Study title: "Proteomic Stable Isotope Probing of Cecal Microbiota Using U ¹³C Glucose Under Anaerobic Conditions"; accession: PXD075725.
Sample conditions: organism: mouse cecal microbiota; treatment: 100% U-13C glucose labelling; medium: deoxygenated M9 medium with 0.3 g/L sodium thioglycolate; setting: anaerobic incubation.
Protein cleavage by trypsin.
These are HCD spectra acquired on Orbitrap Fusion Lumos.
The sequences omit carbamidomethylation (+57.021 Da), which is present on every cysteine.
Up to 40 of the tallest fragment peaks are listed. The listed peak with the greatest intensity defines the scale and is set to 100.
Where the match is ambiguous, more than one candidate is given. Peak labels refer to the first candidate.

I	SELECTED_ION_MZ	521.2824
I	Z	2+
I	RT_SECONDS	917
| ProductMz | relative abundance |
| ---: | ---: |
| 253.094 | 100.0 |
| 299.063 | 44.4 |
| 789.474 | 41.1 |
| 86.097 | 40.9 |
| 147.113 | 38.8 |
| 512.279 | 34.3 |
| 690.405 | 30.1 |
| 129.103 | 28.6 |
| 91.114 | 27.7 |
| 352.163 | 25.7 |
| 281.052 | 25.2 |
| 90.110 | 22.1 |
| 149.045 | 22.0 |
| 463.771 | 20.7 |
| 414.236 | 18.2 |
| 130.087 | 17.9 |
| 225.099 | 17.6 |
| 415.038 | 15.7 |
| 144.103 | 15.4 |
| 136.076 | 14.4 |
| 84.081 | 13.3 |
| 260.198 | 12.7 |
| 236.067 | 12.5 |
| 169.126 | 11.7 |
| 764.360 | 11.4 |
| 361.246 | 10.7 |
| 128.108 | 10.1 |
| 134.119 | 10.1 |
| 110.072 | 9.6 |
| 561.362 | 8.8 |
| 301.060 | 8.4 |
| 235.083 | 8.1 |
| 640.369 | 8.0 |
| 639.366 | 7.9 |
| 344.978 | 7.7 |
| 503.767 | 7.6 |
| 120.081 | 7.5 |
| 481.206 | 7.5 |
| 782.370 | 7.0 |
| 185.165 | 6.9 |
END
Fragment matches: 147.11 -> y1 | 260.20 -> y2 | 361.25 -> y3 | 561.36 -> y5 | 690.41 -> y6 | 789.47 -> y7 | 463.77 -> y8 2+ | 253.09 -> b2 | 352.16 -> b3 | 481.21 -> b4 | 782.37 -> b7 | 129.10 -> y1-H2O | 130.09 -> y1-NH3 | 235.08 -> b2-H2O | 764.36 -> b7-H2O | 225.10 -> a2 | 512.28 -> parent-H2O 2+ | 84.08 -> imm K-NH3 | 86.10 -> imm L/I | 110.07 -> imm H
Peptide call: DHVESITLK, near certain
Elemental formula: C45H76N12O16
Mass error: +0.0 ppm
Explained intensity: 61%
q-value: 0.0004
Observed mass: 1040.550 Da
Stretches of unproven order: S5-I6